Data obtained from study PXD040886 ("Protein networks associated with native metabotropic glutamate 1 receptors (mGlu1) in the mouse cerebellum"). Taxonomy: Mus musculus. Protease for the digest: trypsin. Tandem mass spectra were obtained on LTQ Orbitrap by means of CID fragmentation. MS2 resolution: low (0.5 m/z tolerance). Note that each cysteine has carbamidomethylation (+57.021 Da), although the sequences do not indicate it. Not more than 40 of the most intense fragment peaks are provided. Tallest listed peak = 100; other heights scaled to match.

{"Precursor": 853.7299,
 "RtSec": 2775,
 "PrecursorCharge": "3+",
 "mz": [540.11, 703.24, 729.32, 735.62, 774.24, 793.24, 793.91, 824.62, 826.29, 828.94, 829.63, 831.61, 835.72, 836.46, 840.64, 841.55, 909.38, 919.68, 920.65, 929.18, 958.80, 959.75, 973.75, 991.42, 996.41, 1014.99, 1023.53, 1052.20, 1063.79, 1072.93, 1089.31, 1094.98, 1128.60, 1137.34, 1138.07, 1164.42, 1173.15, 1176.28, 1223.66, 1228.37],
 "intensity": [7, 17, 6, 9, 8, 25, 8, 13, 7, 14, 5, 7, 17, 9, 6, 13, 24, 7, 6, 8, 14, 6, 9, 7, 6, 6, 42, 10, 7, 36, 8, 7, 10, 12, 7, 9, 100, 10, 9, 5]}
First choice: ITAEVEVVEM[Oxidation]HESDISAYTYEK (0.99)
PTMs: oxidation on M10; Molecular formula: C111H171N25O42S; Mass error: -2.2 ppm; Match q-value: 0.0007; Taxon: Mus musculus; Neutral mass: 2558.168 Da
Matched peaks: 540.11 is y4, 703.24 is y5, 774.24 is y6, 1176.28 is y10, 909.38 is y15++, 958.80 is y16++, 1023.53 is y17++, 1072.93 is y18++, 1137.34 is y19++, 1173.15 is y20++, 1223.66 is y21++, 735.62 is b13++, 793.24 is b14++, 929.18 is b17++, 1128.60 is y19-H2O++